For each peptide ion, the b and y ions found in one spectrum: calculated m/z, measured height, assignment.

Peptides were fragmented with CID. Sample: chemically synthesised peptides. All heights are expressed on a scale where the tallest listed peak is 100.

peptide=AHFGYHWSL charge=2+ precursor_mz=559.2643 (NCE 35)
209.103 (59.3) [b2]
219.134 (6.8) [y2]
288.632 (0.1) [b5^2]
353.171 (0.1) [y5^2]
356.172 (33.3) [b3]
357.161 (12.3) [b6^2]
381.682 (0.1) [y6^2]
405.213 (14.1) [y3]
413.193 (4.0) [b4]
450.201 (68.2) [b7^2]
493.717 (100.0) [b8^2]
523.746 (31.7) [y8^2]
542.272 (34.5) [y4]
576.257 (8.0) [b5]
705.336 (3.4) [y5]
713.315 (62.7) [b6]
762.357 (35.3) [y6]
899.395 (14.4) [b7]
909.425 (98.1) [y7]
986.427 (2.2) [b8]
1046.484 (0.2) [y8]

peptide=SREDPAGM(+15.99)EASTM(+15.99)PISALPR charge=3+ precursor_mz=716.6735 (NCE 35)
244.140 (2.4) [b2]
272.166 (18.0) [y5^2]
272.172 (18.0) [y2]
293.135 (0.4) [b5^2]
328.654 (1.2) [b6^2]
328.708 (1.2) [y6^2]
357.164 (1.4) [b7^2]
373.183 (2.7) [b3]
377.235 (13.7) [y7^2]
385.256 (11.8) [y3]
430.682 (5.9) [b8^2]
450.752 (8.7) [y8^2]
456.293 (16.0) [y4]
488.210 (10.2) [b4]
495.203 (6.8) [b9^2]
501.276 (3.0) [y9^2]
530.722 (25.8) [b10^2]
543.325 (28.0) [y5]
544.792 (15.7) [y10^2]
574.238 (11.1) [b11^2]
580.311 (5.8) [y11^2]
585.263 (1.8) [b5]
624.762 (8.8) [b12^2]
644.832 (5.1) [y12^2]
656.300 (9.2) [b6]
656.409 (9.2) [y6]
698.279 (100.0) [b13^2]
746.806 (4.8) [b14^2]
746.860 (4.8) [y14^2]
753.462 (85.1) [y7]
782.379 (2.3) [y15^2]
803.348 (21.7) [b15^2]
830.905 (6.1) [y16^2]
846.864 (7.8) [b16^2]
860.357 (3.3) [b8]
888.419 (3.0) [y17^2]
900.497 (15.5) [y8]
938.924 (35.4) [b18^2]
952.940 (1.5) [y18^2]
987.451 (4.4) [b19^2]
989.399 (3.8) [b9]
1001.545 (7.0) [y9]
1030.991 (1.3) [y19^2]
1060.436 (9.7) [b10]
1088.577 (14.6) [y10]
1147.468 (3.6) [b11]
1159.614 (3.2) [y11]
1248.516 (3.6) [b12]
1288.657 (1.0) [y12]
1395.552 (4.0) [b13]
1492.604 (0.2) [b14]
1492.713 (0.2) [y14]

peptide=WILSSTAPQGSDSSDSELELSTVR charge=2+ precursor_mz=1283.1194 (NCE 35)
375.235 (1.1) [y3]
413.255 (0.9) [b3]
462.267 (5.2) [y4]
500.287 (1.4) [b4]
575.351 (9.7) [y5]
587.319 (0.5) [b5]
688.366 (2.1) [b6]
704.394 (9.1) [y6]
719.339 (0.4) [y13^2]
759.404 (6.0) [b7]
791.366 (0.3) [y15^2]
817.478 (7.2) [y7]
855.395 (0.1) [y16^2]
856.456 (0.8) [b8]
903.921 (23.8) [y17^2]
939.440 (5.5) [y18^2]
946.520 (3.0) [y8]
984.515 (2.2) [b9]
989.964 (2.7) [y19^2]
1033.480 (14.1) [y20^2]
1033.552 (14.1) [y9]
1041.536 (1.2) [b10]
1076.996 (11.1) [y21^2]
1128.568 (1.4) [b11]
1133.538 (20.6) [y22^2]
1148.579 (4.9) [y10]
1190.080 (0.4) [y23^2]
1235.611 (5.0) [y11]
1243.595 (6.4) [b12]
1322.643 (11.9) [y12]
1330.627 (0.6) [b13]
1417.659 (1.1) [b14]
1437.670 (7.4) [y13]
1524.702 (4.8) [y14]
1532.686 (5.2) [b15]
1581.724 (15.4) [y15]
1619.718 (0.6) [b16]
1709.782 (1.8) [y16]
1748.761 (1.5) [b17]
1806.835 (100.0) [y17]
1861.845 (2.3) [b18]
1877.872 (14.2) [y18]
1978.920 (5.2) [y19]
1990.888 (3.4) [b19]

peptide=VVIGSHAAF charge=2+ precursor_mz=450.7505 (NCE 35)
166.086 (15.5) [y1]
199.144 (37.2) [b2]
223.113 (0.2) [y4^2]
237.123 (1.2) [y2]
295.140 (1.4) [y6^2]
308.160 (0.5) [y3]
312.228 (8.2) [b3]
332.692 (0.6) [b7^2]
351.682 (25.3) [y7^2]
368.211 (5.0) [b8^2]
369.250 (4.0) [b4]
401.216 (0.6) [y8^2]
445.219 (0.7) [y4]
532.251 (3.6) [y5]
589.273 (23.3) [y6]
593.341 (1.6) [b6]
664.378 (1.9) [b7]
702.357 (100.0) [y7]
735.415 (28.5) [b8]
801.425 (1.5) [y8]

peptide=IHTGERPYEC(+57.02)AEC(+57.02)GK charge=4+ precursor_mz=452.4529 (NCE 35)
147.113 (2.3) [y1]
182.586 (1.8) [y3^2]
204.134 (4.0) [y2]
205.113 (0.5) [b4^2]
232.126 (0.8) [b6^3]
247.107 (4.4) [y4^2]
251.150 (4.1) [b2]
264.477 (0.9) [b7^3]
269.635 (1.5) [b5^2]
282.626 (11.7) [y5^2]
318.831 (7.5) [b8^3]
347.685 (5.3) [b6^2]
352.198 (1.7) [b3]
361.845 (12.2) [b9^3]
362.641 (32.0) [y6^2]
364.165 (31.0) [y3]
396.212 (4.8) [b7^2]
415.189 (97.2) [b10^3]
427.163 (4.0) [y7^2]
438.868 (63.6) [b11^3]
477.743 (12.9) [b8^2]
481.882 (18.6) [b12^3]
485.871 (2.2) [y12^3]
493.208 (100.0) [y4]
508.694 (1.8) [y8^2]
519.554 (3.0) [y13^3]
535.226 (4.4) [b13^3]
538.262 (2.4) [b5]
554.233 (6.2) [b14^3]
557.221 (5.2) [y9^2]
564.245 (56.1) [y5]
565.240 (21.6) [y14^3]
622.280 (92.3) [b10^2]
635.271 (2.3) [y10^2]
657.798 (30.8) [b11^2]
694.363 (0.7) [b6]
722.320 (3.4) [b12^2]
724.275 (7.3) [y6]
728.303 (0.5) [y12^2]
791.416 (1.1) [b7]
802.335 (0.5) [b13^2]
830.846 (0.1) [b14^2]
847.357 (0.1) [y14^2]
853.318 (0.1) [y7]
954.479 (0.1) [b8]
1016.381 (0.1) [y8]
1083.522 (0.1) [b9]

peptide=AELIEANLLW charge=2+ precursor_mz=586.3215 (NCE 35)
201.087 (12.3) [b2]
205.097 (49.8) [y1]
314.171 (13.1) [b3]
318.181 (19.0) [y2]
427.255 (36.7) [b4]
431.265 (13.5) [y3]
545.308 (100.0) [y4]
556.298 (39.5) [b5]
616.345 (23.6) [y5]
627.335 (99.8) [b6]
741.378 (17.1) [b7]
745.388 (28.7) [y6]
854.462 (16.1) [b8]
858.472 (10.0) [y7]
967.546 (69.1) [b9]
971.556 (9.5) [y8]

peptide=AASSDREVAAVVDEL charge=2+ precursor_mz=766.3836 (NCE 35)
261.145 (2.8) [y2]
317.146 (0.1) [b4]
359.162 (0.4) [b7^2]
376.171 (8.9) [y3]
408.696 (0.9) [b8^2]
432.173 (0.1) [b5]
444.215 (1.1) [b9^2]
475.240 (29.2) [y4]
479.733 (4.2) [b10^2]
529.267 (19.8) [b11^2]
574.308 (20.4) [y5]
578.801 (9.8) [b12^2]
588.274 (1.0) [b6]
636.315 (8.5) [b13^2]
645.345 (11.4) [y6]
695.346 (1.9) [y13^2]
700.836 (39.9) [b14^2]
716.383 (12.0) [y7]
717.316 (4.3) [b7]
815.451 (1.6) [y8]
816.385 (19.9) [b8]
887.422 (21.7) [b9]
944.494 (0.6) [y9]
958.459 (43.9) [b10]
1057.527 (100.0) [b11]
1100.595 (0.5) [y10]
1156.596 (38.4) [b12]
1215.622 (0.2) [y11]
1271.623 (7.7) [b13]
1302.654 (0.5) [y12]
1389.686 (0.1) [y13]
1400.665 (0.2) [b14]

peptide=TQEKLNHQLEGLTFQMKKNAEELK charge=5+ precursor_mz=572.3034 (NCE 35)
195.123 (4.2) [y3^2]
230.114 (12.5) [b2]
244.129 (5.4) [b4^2]
260.197 (27.1) [y2]
277.824 (0.5) [y7^3]
284.484 (2.3) [b7^3]
295.163 (1.4) [y5^2]
327.170 (3.7) [b8^3]
352.185 (2.2) [y6^2]
359.156 (6.6) [b3]
364.202 (2.0) [y9^3]
364.865 (2.9) [b9^3]
389.239 (5.0) [y3]
406.889 (5.7) [y10^3]
407.879 (3.5) [b10^3]
416.232 (6.7) [y7^2]
426.222 (12.5) [b7^2]
426.886 (7.3) [b11^3]
455.911 (30.2) [y11^3]
464.581 (7.4) [b12^3]
480.280 (12.1) [y8^2]
487.251 (9.7) [b4]
490.251 (61.5) [b8^2]
498.263 (34.9) [b13^3]
518.282 (17.4) [y4]
527.289 (27.4) [y13^3]
545.800 (58.8) [y9^2]
546.793 (31.2) [b9^2]
547.286 (19.8) [b14^3]
589.310 (13.5) [y15^3]
589.319 (13.5) [y5]
589.972 (7.3) [b15^3]
609.829 (52.1) [y10^2]
611.315 (19.3) [b10^2]
627.005 (28.1) [y16^3]
633.652 (6.6) [b16^3]
639.826 (31.3) [b11^2]
669.691 (23.1) [y17^3]
676.351 (22.0) [b17^3]
683.363 (100.0) [y11^2]
696.367 (61.3) [b12^2]
703.362 (23.1) [y6]
714.378 (16.9) [b6]
715.377 (21.6) [y18^3]
733.887 (34.5) [y12^2]
746.891 (47.6) [b13^2]
753.391 (8.1) [y19^3]
757.063 (34.3) [b19^3]
780.742 (4.6) [b20^3]
790.429 (10.1) [y13^2]
818.940 (42.9) [y14^2]
820.426 (19.6) [b14^2]
831.457 (14.5) [y7]
833.784 (5.4) [y21^3]
851.437 (8.0) [b7]
866.771 (6.0) [b22^3]
876.799 (3.5) [y22^3]
883.461 (16.6) [y15^2]
884.455 (15.8) [b15^2]
904.466 (2.6) [b23^3]
919.485 (0.9) [y23^3]
940.003 (6.0) [y16^2]
949.975 (1.3) [b16^2]
959.552 (5.1) [y8]
979.496 (1.3) [b8]
1072.562 (1.3) [y18^2]
1090.593 (1.6) [y9]
1092.580 (0.7) [b9]
1129.583 (0.2) [y19^2]
1170.610 (0.2) [b20^2]
1186.126 (0.2) [y20^2]
1218.651 (0.1) [y10]
1221.622 (0.1) [b10]
1378.724 (0.1) [y23^2]